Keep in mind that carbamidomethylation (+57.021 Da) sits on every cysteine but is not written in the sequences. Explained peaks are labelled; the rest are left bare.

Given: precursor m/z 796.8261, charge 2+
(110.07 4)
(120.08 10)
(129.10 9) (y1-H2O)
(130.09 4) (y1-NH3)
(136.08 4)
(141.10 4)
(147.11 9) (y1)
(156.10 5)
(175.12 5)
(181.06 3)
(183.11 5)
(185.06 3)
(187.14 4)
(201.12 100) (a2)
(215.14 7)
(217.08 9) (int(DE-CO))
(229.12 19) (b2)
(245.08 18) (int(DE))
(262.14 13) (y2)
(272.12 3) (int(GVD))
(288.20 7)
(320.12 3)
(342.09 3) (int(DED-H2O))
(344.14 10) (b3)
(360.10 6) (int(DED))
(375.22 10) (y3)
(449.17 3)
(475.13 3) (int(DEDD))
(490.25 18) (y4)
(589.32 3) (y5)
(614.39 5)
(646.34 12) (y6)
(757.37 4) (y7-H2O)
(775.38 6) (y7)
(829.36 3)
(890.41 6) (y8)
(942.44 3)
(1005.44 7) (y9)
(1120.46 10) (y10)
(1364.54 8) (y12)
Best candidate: DIDEDDDEGVDLDK (confidence 0.99)
Modified residues: none
Molecular formula: C63H97N15O33
Mass error: +0.2 ppm
Intensity explained: 79%
Cleavages seen: 12 of 13
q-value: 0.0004

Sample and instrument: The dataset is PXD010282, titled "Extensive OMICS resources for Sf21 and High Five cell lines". Species in the dataset: Spodoptera frugiperda and Trichoplusia ni. Sample details: strain: Sf21; material: cells; extract: tryptic peptides, high pH reversed-phase prefractionated; method: MaxQuant Andromeda peak list, HCD FTMS. Protein digestion was performed with trypsin. Fragments with a clear isotope pattern were recalculated as singly charged ions.